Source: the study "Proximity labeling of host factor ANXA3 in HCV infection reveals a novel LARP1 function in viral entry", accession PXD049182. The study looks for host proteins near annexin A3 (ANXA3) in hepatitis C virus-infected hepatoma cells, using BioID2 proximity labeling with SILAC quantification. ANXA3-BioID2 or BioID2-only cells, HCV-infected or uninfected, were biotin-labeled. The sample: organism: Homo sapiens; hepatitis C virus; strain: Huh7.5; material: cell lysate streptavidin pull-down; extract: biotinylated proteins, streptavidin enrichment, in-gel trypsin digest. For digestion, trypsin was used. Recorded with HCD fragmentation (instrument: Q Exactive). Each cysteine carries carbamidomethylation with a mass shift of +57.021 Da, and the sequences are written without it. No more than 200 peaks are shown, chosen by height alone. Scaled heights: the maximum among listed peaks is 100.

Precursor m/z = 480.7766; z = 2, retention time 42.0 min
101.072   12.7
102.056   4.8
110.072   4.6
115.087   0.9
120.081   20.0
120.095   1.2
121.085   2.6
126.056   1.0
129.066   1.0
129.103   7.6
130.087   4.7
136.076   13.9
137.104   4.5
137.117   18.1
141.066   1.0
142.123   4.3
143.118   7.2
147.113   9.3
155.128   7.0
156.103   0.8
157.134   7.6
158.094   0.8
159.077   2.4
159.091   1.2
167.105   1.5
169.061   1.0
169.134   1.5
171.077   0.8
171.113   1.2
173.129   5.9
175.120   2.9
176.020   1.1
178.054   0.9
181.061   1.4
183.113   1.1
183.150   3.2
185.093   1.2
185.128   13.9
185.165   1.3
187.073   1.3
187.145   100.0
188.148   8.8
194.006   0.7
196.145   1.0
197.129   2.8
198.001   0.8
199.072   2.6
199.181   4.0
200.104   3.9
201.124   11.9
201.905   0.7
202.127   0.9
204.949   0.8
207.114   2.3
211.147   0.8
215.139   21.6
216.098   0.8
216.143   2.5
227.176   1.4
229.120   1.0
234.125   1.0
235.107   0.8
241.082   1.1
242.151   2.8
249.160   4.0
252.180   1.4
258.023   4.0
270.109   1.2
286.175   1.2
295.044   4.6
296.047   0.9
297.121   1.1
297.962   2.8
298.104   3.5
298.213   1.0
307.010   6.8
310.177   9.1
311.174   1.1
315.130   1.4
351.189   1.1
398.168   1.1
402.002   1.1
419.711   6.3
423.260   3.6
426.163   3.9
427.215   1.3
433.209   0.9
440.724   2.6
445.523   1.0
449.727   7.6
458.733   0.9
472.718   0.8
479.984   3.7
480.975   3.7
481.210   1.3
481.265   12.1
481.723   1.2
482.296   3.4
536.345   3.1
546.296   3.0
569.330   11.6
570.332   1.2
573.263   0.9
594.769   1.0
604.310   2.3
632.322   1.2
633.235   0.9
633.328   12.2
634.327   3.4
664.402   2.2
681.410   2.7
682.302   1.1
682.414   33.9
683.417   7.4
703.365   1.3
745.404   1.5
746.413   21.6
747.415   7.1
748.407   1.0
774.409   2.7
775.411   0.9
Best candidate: TILSLM(+15.99)TR(+10.01) (prob. 99%)
Modifications: oxidation on M6 and a heavy SILAC label on R8 | Elemental formula: C34[13C]6H75N7[15N]4O13S | Bond coverage: 6 of 7 | Order not shown by the fragments: T1-I2
What each peak is:
y1	185.13
y2	286.18
y3	433.21
y4	546.30
y5	633.33
y6	746.41
b2	215.14
y4-CH4SO	482.30
y5-CH4SO	569.33
y6-CH4SO	682.41
b2-H2O	197.13
a2	187.15
a2 M+1	188.15
b2 M+1	216.14
y5-CH4SO M+1	570.33
y5 M+1	634.33
y6-CH4SO M+1	683.42
y6 M+1	747.42